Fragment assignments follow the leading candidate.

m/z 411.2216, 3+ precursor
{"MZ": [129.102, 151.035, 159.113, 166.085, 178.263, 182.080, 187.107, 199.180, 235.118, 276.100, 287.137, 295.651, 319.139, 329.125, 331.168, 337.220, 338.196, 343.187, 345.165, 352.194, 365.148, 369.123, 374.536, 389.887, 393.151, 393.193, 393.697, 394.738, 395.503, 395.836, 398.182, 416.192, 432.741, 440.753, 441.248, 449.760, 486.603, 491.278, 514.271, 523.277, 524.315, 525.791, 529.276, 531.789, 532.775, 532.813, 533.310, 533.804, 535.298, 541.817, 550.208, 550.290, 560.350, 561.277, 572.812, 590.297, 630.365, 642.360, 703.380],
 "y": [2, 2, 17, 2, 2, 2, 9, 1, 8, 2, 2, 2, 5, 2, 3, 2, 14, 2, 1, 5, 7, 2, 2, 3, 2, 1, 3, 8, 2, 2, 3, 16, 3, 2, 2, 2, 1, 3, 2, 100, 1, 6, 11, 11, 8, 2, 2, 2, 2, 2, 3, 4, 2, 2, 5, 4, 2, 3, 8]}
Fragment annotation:
- 182.08: y1
- 319.14: y2
- 416.19: y3
- 529.28: y4
- 642.36: y5
- 449.76: y7^2
- 523.28: y8^2
- 572.81: y9^2
- 187.11: b2
- 590.30: b5
- 295.65: b5^2
- 703.38: b6
- 352.19: b6^2
- 525.79: b9^2
- 398.18: y3-H2O
- 441.25: y7-NH3^2
- 491.28: y8-CH4SO^2
- 287.14: b5-NH3^2
- 343.19: b6-H2O^2
- 159.11: a2
- 389.89: precursor-CH4SO^3
- 235.12: internal PH
- 276.10: internal M[Oxidation]Q
Leading candidate: SVM[Oxidation]QKIIPHY - 0.99
Modifications: oxidation on M3; Monoisotopic mass: 1230.6431 Da; Precursor mass error: -0.1 ppm; Bonds covered: 8 of 9; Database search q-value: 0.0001; From protein: Transmembrane protein 161B (TMEM161B, Q8NDZ6); Position in protein: 16-25; Species: Homo sapiens; Measured neutral mass: 1230.643 Da; Stretches of unproven order: Q4-K5

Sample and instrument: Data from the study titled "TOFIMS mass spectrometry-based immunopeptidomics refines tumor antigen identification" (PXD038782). The sample is from Homo sapiens. Sample details: extract: HLA ligand immunoaffinity purification; method: Orbitrap Fusion Lumos DDA. The samples were not digested with a protease. The fragments were produced by CID.